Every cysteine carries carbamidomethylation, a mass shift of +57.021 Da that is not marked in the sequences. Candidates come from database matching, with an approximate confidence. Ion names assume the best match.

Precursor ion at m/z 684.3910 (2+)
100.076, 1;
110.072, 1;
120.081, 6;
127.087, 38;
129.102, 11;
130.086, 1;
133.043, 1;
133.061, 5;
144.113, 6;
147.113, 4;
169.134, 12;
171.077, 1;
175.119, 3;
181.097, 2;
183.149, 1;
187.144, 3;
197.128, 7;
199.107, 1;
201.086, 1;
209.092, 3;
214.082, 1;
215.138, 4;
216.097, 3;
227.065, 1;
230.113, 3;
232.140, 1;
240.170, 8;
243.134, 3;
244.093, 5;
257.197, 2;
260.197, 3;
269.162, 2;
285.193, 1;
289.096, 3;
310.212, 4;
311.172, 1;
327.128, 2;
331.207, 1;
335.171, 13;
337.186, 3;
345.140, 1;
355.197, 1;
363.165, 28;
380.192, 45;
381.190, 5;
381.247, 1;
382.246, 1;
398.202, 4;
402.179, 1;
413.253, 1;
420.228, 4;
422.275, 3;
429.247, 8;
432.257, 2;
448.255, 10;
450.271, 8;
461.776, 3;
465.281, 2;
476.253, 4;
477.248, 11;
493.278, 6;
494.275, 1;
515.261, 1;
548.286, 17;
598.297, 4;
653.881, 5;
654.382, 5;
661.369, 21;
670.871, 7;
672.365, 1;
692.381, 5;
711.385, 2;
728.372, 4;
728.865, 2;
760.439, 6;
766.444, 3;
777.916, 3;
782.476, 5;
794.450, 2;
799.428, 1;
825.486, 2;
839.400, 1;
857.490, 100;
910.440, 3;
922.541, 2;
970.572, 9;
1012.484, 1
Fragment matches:
| m/z | ion |
|---|---|
| 857.490 | y(8) |
| 380.192 | b(3)-18 |
| 661.369 | y(6) |
| 548.286 | y(5) |
| 169.134 | internal PV-28 |
| 477.248 | y(4) |
| 129.102 | y(1)-18 |
| 970.572 | y(9) |
| 429.247 | y(8)(2+) |
| 197.128 | internal PV |
| 760.439 | y(7) |
| 493.278 | b(4)-18 |
| 398.202 | b(3) |
| 420.228 | y(3) |
| 310.212 | internal LPV |
| 147.113 | y(1) |
| 598.297 | internal PVLAGC |
| 289.096 | internal AGC |
| 260.197 | y(2) |
| 133.043 | imm(C(cam)) |
| 130.086 | y(1)-17 |
| 381.247 | internal PVLA |
| 402.179 | internal LAGC |
Matches:
- (+43.01)-EPKLPVLAGCLK - 80%
- EPK(+43.01)LPVLAGCLK - 20%
Localization is not certain.
Measured neutral mass: 1366.767 Da

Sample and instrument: Organism of origin: Homo sapiens. Sample conditions: strain: LoVo. Proteins were proteolysed with trypsin. The experiment used HCD for fragmentation.